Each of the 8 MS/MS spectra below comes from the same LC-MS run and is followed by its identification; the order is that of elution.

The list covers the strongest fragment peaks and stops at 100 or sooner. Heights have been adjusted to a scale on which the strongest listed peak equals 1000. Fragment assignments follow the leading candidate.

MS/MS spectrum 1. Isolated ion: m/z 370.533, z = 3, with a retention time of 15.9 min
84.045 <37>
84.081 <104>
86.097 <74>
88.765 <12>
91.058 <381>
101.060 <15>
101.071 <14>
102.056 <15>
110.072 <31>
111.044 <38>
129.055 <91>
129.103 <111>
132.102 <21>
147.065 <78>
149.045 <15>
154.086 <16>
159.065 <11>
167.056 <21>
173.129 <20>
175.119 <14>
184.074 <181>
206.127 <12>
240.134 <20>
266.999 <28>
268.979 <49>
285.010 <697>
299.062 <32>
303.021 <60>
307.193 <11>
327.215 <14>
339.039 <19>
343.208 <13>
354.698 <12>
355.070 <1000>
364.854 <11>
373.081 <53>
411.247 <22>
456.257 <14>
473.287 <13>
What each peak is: {"imm L/I": 86.097, "imm E-H2O": 84.045, "imm H": 110.072, "y3": 411.247, "imm E": 102.056, "b3": 327.215, "imm Q": 101.071, "b4": 456.257, "y3++": 206.127, "precursor-NH3+++": 364.854}
Peptide: RIGEQDHRV - strong
Calculated mass: 1108.5738 Da
Intensity explained: 7%
Taxon: Homo sapiens

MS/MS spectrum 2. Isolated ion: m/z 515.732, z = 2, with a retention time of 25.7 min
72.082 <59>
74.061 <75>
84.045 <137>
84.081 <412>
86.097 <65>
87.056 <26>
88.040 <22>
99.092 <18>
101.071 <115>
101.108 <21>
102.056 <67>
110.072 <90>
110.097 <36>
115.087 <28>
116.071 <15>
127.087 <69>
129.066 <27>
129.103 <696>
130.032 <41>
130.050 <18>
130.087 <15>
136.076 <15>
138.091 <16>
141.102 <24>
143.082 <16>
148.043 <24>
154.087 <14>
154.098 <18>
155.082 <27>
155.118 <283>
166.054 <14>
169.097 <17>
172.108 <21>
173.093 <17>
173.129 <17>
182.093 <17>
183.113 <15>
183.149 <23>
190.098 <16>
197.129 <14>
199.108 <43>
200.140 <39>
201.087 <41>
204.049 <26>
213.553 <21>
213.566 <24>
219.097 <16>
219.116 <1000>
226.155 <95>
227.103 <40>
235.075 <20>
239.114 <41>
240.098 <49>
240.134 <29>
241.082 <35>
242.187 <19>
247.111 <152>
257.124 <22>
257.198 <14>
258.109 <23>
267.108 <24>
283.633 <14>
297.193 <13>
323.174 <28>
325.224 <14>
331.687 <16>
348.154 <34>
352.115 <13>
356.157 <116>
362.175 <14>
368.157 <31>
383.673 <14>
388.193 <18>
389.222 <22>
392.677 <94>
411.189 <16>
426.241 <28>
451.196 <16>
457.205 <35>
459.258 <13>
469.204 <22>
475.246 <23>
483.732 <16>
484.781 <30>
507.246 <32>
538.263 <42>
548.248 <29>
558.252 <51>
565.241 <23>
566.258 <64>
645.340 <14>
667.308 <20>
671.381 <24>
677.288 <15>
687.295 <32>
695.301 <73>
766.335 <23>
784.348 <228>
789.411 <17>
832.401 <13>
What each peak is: {"a2": 219.116, "y7": 784.348, "b2": 247.111, "imm E-H2O": 84.045, "y3": 356.157, "y7++": 392.677, "imm H": 110.072, "imm T": 74.061, "internal-PETTHE": 695.301, "imm E": 102.056, "internal-PETTH": 566.258, "imm V": 72.082, "y5": 558.252, "y2-H2O": 201.087, "y4": 457.205, "y6": 687.295, "internal-THE": 368.157, "y7-H2O": 766.335, "internal-ETTH": 469.204, "y2": 219.097, "precursor-CH4SO++": 483.732, "b2-CH4SO": 183.113, "y7-H2O++": 383.673}
Peptide: M[Oxidation]VPETTHEA - very strong
Calculated mass: 1029.4437 Da
Intensity explained: 42%
Taxon: Homo sapiens

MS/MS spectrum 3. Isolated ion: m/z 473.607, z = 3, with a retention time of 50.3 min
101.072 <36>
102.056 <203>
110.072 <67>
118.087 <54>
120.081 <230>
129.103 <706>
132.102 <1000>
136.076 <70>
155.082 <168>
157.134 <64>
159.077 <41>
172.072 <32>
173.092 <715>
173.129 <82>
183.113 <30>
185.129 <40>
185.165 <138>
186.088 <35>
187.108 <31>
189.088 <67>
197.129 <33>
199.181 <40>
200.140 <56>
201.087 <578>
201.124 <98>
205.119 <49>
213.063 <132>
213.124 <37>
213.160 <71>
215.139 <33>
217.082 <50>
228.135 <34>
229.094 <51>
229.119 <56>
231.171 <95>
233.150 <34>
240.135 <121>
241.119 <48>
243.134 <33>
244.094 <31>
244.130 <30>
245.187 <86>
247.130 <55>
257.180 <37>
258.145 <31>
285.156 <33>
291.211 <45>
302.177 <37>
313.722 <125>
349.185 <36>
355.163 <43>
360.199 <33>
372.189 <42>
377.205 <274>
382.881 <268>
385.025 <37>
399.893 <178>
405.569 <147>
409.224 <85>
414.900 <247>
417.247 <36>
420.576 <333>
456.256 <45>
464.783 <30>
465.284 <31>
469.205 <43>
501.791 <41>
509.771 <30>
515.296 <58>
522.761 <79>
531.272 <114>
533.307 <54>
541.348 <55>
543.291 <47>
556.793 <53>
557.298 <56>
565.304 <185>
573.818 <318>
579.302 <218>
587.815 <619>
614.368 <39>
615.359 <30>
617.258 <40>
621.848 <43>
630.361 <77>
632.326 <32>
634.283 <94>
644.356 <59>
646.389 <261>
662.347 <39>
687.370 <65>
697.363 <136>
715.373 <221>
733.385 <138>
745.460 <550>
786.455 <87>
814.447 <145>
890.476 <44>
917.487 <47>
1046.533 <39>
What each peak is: {"y1": 132.102, "b10++": 587.815, "imm F": 120.081, "b10-NH3++": 579.302, "imm E": 102.056, "b2-H2O": 240.135, "b9++": 531.272, "b5": 634.283, "y2": 245.187, "b9-NH3++": 522.761, "b11++": 644.356, "b2-NH3": 241.119, "b7": 890.476, "b3-NH3": 355.163, "b3": 372.189, "b5-NH3": 617.258, "internal-GNI": 285.156, "b2": 258.145}
Peptide: KENFDKKGNIIL - very strong
Calculated mass: 1417.7929 Da
Intensity explained: 26%
Taxon: Homo sapiens
Probably mixed in: AEVSRATVL/2 at m/z 473.27, with b2 201.087, y2 231.171, b5 543.291, y6 646.389, b7 715.373, y7 745.460, b8 814.447

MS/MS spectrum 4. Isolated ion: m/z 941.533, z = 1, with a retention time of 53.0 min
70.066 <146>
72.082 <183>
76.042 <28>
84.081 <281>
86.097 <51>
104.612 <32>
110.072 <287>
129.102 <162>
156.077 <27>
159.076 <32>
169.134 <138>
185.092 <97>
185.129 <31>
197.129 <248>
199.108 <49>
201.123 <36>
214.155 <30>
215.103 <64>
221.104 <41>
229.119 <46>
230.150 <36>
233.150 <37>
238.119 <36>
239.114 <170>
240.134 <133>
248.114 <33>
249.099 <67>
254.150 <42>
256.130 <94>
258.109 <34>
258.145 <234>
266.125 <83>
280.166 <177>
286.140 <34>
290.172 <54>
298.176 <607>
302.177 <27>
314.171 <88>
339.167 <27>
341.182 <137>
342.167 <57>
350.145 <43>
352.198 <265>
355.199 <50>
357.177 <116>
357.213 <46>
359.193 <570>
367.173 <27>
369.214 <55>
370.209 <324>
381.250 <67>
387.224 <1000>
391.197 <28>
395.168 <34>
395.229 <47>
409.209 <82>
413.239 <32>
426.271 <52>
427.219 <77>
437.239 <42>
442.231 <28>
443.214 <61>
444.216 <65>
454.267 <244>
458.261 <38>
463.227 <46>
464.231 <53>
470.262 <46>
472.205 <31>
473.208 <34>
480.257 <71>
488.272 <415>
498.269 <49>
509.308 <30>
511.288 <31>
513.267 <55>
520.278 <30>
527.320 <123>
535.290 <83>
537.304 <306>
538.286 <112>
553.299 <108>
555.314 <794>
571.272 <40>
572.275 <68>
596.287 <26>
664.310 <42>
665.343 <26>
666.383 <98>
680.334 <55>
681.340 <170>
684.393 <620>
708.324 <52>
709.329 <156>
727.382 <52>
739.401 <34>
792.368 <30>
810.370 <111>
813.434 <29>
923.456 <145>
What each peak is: {"y4": 387.224, "b5": 555.314, "y7": 684.393, "internal-PVT": 298.176, "y5": 488.272, "b5-H2O": 537.304, "imm K-NH3": 84.081, "b4": 454.267, "b2": 258.145, "imm V": 72.082, "internal-PVT-H2O": 280.166, "imm P": 70.066, "a5": 527.320, "internal-TPSA": 357.177, "b5-NH3": 538.286, "internal-PVTPSA": 553.299, "y7-H2O": 666.383, "internal-PSA": 256.130, "internal-EPVT": 427.219, "y4-H2O": 369.214, "y3": 290.172, "a4": 426.271, "imm L/I": 86.097, "b3": 355.199, "internal-PVTP": 395.229, "y5-H2O": 470.262, "b4-NH3": 437.239, "internal-PSA-H2O": 238.119, "a2": 230.150, "b7": 739.401, "internal-TPS": 286.140, "y2-H2O": 185.129, "y8": 813.434}
Peptide: KEPVTPSAL - very strong
Calculated mass: 940.5229 Da
Intensity explained: 54%
Taxon: Homo sapiens

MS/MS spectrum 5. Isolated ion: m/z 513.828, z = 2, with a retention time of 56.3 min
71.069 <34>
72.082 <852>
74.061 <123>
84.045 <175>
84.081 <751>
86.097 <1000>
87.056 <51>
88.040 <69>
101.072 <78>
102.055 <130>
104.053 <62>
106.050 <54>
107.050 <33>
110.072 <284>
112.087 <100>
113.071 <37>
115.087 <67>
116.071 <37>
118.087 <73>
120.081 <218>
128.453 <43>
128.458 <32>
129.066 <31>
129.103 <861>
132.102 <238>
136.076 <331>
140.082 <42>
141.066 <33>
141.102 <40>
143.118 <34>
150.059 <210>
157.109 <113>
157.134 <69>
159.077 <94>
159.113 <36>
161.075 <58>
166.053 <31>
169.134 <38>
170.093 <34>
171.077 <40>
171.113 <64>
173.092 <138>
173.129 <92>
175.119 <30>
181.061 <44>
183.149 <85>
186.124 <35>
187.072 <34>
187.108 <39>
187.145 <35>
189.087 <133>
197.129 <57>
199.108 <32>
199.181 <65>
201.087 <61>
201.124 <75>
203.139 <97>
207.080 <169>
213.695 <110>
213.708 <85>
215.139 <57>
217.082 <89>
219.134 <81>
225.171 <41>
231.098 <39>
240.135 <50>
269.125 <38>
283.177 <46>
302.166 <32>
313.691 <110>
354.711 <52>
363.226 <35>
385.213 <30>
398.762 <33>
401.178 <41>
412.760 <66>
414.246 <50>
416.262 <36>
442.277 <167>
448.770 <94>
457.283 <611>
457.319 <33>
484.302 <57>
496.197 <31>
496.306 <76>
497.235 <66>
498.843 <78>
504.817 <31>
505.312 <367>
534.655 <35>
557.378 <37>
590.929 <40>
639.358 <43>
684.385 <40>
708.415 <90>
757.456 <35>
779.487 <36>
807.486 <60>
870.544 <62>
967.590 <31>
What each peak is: {"imm L/I": 86.097, "imm V": 72.082, "precursor-NH3++": 505.312, "y1": 132.102, "imm E-H2O": 84.045, "imm E": 102.055, "b5++": 313.691, "imm R-NH3": 112.087, "y2": 203.139, "b6-NH3": 708.415, "b7++": 412.760, "y8": 870.544, "b7-NH3": 807.486, "b6-NH3++": 354.711, "y5": 557.378, "b6++": 363.226, "y7": 757.456, "precursor-H2O++": 504.817}
Peptide: RLAERVVAL - very strong
Calculated mass: 1025.6346 Da
Intensity explained: 32%
Taxon: Homo sapiens

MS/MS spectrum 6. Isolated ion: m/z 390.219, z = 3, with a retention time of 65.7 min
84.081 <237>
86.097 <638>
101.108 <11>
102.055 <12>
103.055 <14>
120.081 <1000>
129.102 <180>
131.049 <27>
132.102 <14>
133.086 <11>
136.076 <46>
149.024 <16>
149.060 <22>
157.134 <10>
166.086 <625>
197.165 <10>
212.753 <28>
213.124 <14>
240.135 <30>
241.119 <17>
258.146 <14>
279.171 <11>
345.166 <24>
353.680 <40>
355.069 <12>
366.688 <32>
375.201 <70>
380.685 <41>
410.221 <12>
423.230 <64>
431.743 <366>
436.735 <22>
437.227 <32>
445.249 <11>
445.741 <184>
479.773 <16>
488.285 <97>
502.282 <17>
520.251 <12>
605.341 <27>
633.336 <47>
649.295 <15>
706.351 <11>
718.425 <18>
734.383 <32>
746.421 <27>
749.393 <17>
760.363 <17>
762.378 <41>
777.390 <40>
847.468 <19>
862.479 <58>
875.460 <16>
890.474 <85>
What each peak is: {"imm F": 120.081, "imm L/I": 86.097, "y1": 166.086, "imm K-NH3": 84.081, "b7++": 445.741, "b7": 890.474, "a7": 862.479, "imm Y": 136.076, "b6-NH3++": 380.685, "b5++": 353.680, "b6": 777.390, "b7-NH3++": 437.227, "b2-H2O": 240.135, "b5-NH3++": 345.166, "b7-H2O++": 436.735, "a6": 749.393, "b2-NH3": 241.119, "b8++": 502.282, "b6-NH3": 760.363, "b2": 258.146, "imm E": 102.055, "internal-YERA": 520.251, "b5": 706.351, "a1": 101.108, "y2": 279.171}
Peptide: KEYERAIIF - very strong
Calculated mass: 1167.6288 Da
Intensity explained: 72%
Taxon: Homo sapiens

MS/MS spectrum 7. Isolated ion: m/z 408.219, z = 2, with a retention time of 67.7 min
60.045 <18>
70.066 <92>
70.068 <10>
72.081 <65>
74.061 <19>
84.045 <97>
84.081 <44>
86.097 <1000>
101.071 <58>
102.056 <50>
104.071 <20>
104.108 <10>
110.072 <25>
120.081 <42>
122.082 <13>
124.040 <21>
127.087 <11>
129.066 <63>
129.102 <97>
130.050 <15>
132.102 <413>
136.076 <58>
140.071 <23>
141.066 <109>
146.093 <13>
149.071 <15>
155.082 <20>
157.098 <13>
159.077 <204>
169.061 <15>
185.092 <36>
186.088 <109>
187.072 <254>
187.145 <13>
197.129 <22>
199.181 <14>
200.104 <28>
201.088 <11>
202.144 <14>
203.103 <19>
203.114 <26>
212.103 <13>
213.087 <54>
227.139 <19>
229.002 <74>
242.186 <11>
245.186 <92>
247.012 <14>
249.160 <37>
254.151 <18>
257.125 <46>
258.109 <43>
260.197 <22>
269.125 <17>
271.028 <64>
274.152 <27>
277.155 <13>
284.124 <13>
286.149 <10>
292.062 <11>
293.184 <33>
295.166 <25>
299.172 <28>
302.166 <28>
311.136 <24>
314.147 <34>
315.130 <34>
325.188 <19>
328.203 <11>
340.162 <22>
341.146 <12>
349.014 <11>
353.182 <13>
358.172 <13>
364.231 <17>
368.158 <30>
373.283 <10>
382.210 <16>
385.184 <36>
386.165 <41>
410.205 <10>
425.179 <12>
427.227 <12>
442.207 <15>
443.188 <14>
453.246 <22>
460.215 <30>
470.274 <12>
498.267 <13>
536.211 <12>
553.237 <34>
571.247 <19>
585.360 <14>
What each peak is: {"imm L/I": 86.097, "y1": 132.102, "b2": 187.072, "a2": 159.077, "internal-GQ": 186.088, "imm E-H2O": 84.045, "y2": 245.186, "internal-AG": 129.066, "imm Q": 101.071, "imm E": 102.056, "internal-AGQ": 257.125, "b3": 258.109, "b5": 386.165, "b7-H2O": 553.237, "internal-GAGQ": 314.147, "b4": 315.130, "b5-H2O": 368.158, "internal-AGA": 200.104, "internal-GQL": 299.172, "b7": 571.247, "b2-H2O": 169.061, "b6": 443.188, "a5": 358.172, "b6-H2O": 425.179, "internal-EA": 201.088}
Peptide: GEAGAGQLL - very strong
Calculated mass: 814.4185 Da
Intensity explained: 61%
Taxon: Homo sapiens

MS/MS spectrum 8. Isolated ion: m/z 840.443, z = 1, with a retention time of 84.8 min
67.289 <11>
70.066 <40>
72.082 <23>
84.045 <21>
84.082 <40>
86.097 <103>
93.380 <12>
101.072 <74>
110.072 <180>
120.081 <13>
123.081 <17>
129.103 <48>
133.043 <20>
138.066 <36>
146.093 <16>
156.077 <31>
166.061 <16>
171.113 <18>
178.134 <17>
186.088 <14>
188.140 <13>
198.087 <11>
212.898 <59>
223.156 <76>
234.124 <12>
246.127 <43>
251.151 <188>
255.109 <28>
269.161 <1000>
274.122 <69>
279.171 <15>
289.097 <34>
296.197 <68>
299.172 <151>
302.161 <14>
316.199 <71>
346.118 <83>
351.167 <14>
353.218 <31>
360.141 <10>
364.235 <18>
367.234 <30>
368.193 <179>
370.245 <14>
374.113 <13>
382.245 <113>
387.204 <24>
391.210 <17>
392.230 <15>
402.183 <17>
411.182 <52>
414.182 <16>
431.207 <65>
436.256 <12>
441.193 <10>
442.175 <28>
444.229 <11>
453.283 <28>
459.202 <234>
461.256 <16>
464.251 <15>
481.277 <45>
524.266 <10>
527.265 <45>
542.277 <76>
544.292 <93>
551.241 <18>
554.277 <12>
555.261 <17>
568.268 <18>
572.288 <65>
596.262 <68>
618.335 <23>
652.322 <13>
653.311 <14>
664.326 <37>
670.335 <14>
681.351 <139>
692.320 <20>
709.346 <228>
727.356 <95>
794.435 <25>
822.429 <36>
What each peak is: {"b6": 459.202, "b8": 709.346, "imm H": 110.072, "b4": 299.172, "a8": 681.351, "y3": 382.245, "imm L/I": 86.097, "y5": 542.277, "b7": 596.262, "a6": 431.207, "internal-CGHL": 411.182, "precursor-H2O": 822.429, "internal-AGCG": 289.097, "b2": 171.113, "a7": 568.268, "y3-H2O": 364.235, "b5": 402.183, "y7": 670.335, "b6-H2O": 441.193}
Peptide: GLAGCGHLL - strong
Taxon: Homo sapiens

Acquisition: The analysed material came from Homo sapiens. The study examines how knocking out single genes of the HLA class I antigen processing and presentation machinery (B2M, TAP1, TAP2, TAPBP, IRF2, PDIA3, ERAP1, GANAB, SPPL3, CANX, CALR) in isogenic HAP1 cells changes the presented immunopeptidome compared with wild type cells. Three biological replicates per clone were immunoprecipitated for HLA-I peptides and measured by DDA and DIA, alongside shotgun proteomics. Conditions of this sample: strain: HAP1; material: cultured cells; extract: HLA class I immunopeptides (W6/32 immunoprecipitation). The spectra come from peptides that were not subjected to protease digestion. Instrument: Q Exactive HF, HCD.